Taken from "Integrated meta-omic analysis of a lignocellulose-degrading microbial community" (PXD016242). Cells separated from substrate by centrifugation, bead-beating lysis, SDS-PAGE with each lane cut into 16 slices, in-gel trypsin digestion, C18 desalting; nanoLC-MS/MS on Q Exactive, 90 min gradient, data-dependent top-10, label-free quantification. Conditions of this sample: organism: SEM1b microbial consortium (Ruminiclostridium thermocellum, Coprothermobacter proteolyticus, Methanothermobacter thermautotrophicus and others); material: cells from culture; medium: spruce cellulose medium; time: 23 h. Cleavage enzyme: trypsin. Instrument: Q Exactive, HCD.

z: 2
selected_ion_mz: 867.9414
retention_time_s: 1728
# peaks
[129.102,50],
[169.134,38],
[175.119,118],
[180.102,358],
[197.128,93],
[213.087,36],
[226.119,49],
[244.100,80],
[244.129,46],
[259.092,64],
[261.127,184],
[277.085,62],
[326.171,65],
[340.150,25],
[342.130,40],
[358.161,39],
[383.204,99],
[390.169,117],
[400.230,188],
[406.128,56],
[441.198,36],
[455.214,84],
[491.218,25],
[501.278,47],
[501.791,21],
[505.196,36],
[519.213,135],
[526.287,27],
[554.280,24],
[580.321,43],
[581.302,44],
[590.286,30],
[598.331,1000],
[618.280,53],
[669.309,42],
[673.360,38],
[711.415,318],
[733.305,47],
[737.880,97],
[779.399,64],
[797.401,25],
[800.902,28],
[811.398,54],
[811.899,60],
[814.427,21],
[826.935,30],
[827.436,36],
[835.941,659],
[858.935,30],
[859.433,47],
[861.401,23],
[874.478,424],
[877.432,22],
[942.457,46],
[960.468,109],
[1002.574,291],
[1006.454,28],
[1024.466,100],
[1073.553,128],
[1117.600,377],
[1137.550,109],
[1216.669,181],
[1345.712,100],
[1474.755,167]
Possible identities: {"LM[Oxidation]EEVDKYIPTPQR": 0.99}
Mods: oxidation on M2
Calculated mass: 1733.8658 Da
Precursor mass error: +1.4 ppm
Intensity explained: 88%
Bond coverage: 12 of 13
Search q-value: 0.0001
Protein: Elongation factor Tu (tuf, A3DJ00)
Protein positions: 197-210
Protein's organism: Acetivibrio thermocellus
Observed mass: 1733.868 Da
Order taken from the database: P12-Q13
Interpreted peaks:
  175.119 y1
  197.128 b2-CH4SO
  226.119 internal PQ
  244.129 internal DK
  259.092 internal EE
  261.127 b2
  277.085 internal M[Oxidation]E
  326.171 b3-CH4SO
  340.150 internal EEV-H2O
  358.161 internal EEV
  383.204 y3-NH3
  390.169 b3
  400.230 y3
  406.128 internal M[Oxidation]EE
  455.214 b4-CH4SO
  491.218 a4
  501.278 y4
  501.791 y8²⁺
  505.196 internal M[Oxidation]EEV
  519.213 b4
  554.280 b5-CH4SO
  580.321 y5-H2O
  581.302 y5-NH3
  590.286 a5
  598.331 y5
  618.280 b5
  669.309 b6-CH4SO
  673.360 y11²⁺
  711.415 y6
  733.305 b6
  737.880 y12²⁺
  779.399 y13-CH4SO²⁺
  797.401 b7-CH4SO
  811.398 y13²⁺
  811.899 y13²⁺ M+1
  835.941 parent-CH4SO²⁺
  858.935 parent-H2O²⁺
  859.433 parent-NH3²⁺
  861.401 b7
  874.478 y7
  960.468 b8-CH4SO
  1002.574 y8
  1006.454 b8-H2O
  1024.466 b8
  1073.553 b9-CH4SO
  1117.600 y9
  1137.550 b9
  1216.669 y10
  1345.712 y11
  1474.755 y12